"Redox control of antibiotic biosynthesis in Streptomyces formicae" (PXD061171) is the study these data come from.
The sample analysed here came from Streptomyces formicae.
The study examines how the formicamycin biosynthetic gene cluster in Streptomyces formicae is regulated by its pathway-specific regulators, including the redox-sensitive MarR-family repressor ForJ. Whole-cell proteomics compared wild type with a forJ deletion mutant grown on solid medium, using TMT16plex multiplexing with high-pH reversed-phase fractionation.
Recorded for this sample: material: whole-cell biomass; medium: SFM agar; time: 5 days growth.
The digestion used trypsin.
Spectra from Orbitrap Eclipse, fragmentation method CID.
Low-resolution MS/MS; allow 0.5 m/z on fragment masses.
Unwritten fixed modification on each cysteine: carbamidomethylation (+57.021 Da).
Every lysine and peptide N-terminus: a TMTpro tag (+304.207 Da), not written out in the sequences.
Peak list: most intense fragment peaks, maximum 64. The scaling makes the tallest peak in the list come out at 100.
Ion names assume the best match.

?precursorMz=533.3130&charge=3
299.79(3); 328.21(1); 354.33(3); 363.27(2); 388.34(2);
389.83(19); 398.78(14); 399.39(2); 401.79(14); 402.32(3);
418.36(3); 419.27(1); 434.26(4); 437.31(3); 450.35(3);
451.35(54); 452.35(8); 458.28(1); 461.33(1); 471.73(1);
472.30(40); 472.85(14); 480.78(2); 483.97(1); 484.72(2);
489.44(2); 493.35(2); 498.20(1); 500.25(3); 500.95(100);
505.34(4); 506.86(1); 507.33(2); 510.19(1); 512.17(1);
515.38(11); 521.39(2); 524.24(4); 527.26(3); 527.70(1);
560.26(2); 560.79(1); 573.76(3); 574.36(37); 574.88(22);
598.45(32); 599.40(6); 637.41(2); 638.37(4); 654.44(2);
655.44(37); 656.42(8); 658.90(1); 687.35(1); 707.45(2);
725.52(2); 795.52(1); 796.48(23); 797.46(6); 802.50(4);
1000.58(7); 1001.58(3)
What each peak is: 451.35 = y1, 598.45 = y2, 299.79 = y2++, 655.44 = y3, 802.50 = y4, 401.79 = y4++, 437.31 = y5++, 725.52 = b4, 796.48 = b5, 398.78 = b5++, 472.30 = b6++, 1000.58 = b7, 500.95 = b7++, 574.36 = b8++, 354.33 = b4-H2O++, 389.83 = b5-H2O++, 452.35 = y1 M+1, 599.40 = y2 M+1, 656.42 = y3 M+1, 797.46 = b5 M+1, 1001.58 = b7 M+1
First choice: AYVSAFGFK - high
Modified residues: only the fixed ones; Formula: C65[13C]14H118N12[15N]4O18; Backbone bonds with an ion: 5 of 8; Precursor neutral mass: 1596.917 Da